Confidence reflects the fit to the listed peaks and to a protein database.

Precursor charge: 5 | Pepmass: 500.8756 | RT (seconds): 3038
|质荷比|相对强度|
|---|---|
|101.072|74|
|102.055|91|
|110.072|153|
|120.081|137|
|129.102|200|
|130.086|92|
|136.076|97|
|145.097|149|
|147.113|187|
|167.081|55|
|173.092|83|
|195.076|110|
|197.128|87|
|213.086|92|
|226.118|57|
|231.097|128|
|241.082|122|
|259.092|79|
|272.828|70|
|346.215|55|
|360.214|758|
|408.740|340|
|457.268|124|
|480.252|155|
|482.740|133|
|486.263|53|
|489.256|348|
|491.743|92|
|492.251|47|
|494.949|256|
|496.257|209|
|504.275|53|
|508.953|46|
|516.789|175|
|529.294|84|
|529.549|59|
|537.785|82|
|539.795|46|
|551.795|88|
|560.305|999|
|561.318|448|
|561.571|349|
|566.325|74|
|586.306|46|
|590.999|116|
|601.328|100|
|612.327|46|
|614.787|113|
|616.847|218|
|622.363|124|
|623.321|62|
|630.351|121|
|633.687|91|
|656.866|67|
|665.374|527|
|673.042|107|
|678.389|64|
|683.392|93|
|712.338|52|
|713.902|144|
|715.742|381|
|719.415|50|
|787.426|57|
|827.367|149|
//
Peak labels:
m/z 560.31: y11²⁺
m/z 665.37: y13²⁺
m/z 715.74: y21³⁺
m/z 489.26: b9²⁺
m/z 616.85: y12²⁺
m/z 129.10: y1-H2O
m/z 147.11: y1
m/z 516.79: y10²⁺
m/z 480.25: b9-H2O²⁺
m/z 713.90: y14²⁺
m/z 231.10: a2
m/z 241.08: b2-H2O
m/z 136.08: Imm-Y
m/z 683.39: y20³⁺
m/z 130.09: y1-NH3
m/z 102.06: a1
m/z 551.80: y11-NH3²⁺
m/z 537.79: b10²⁺
m/z 259.09: b2
m/z 656.87: y13-NH3²⁺
m/z 586.31: b11²⁺
Possible identities:
- EEPPSLRPAPPPISGGGYRARPAK (prob. 90%)
Molecular formula: C111H178N34O32 | Calculated mass: 2499.3346 Da | Error: +2.8 ppm | Explained intensity: 44% | Backbone bonds with an ion: 10 of 23 | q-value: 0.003 | Neutral mass: 2499.342 Da

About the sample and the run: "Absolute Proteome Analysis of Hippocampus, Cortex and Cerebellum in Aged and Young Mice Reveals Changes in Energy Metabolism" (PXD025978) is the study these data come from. Species: Mus musculus. Sample conditions: strain: C57BL/10J; extract: SDS lysate, MED FASP LysC and trypsin digest. The sample was digested using trypsin. The measurements used Q Exactive HF as the mass spectrometer and HCD for fragmentation.